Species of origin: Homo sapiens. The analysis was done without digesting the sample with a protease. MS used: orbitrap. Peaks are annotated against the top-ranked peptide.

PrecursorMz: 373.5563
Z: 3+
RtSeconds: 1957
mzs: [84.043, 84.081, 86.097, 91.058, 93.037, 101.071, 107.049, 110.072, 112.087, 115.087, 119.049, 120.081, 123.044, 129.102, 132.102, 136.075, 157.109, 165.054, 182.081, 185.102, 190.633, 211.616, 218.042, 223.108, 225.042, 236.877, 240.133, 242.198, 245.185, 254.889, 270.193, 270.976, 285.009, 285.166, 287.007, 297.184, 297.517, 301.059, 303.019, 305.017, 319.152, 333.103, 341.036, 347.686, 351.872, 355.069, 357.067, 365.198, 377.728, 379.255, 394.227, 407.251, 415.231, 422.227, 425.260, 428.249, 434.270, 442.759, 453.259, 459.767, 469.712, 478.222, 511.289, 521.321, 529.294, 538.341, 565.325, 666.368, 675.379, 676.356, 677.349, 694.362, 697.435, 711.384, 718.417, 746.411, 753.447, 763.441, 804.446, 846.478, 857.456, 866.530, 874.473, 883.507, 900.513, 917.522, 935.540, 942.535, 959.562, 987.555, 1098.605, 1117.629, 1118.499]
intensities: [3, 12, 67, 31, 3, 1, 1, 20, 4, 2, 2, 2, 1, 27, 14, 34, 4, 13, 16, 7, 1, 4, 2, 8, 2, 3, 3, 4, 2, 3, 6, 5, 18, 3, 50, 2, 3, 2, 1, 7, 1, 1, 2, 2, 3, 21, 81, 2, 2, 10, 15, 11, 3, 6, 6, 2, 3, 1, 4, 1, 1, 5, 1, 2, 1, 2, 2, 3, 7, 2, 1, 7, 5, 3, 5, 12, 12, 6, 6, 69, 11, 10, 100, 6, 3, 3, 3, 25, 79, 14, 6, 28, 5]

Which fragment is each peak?
y1 +L	132.102
y2 +L	245.185
y6	697.435
b2 +RQ	285.166
b3 +H	422.227
b3²⁺	211.616
b5 +PR	675.379
b6 +A	746.411
b7 +Q	874.473
b8 +L	987.555
b6-NH3²⁺	365.198
b7-NH3	857.456
a3	394.227
a6	718.417
a7	846.478
a8	959.562
PRAQ internal	453.259
imm. L/I	86.097
imm. Q	101.071
imm. H	110.072
imm. R-NH3	112.087

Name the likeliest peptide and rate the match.
RQHPRAQLL
Match confidence: 0.99
Also possible: none in contention

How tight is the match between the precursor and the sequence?
Theoretical m/z 373.5562; mass error +0.2 ppm.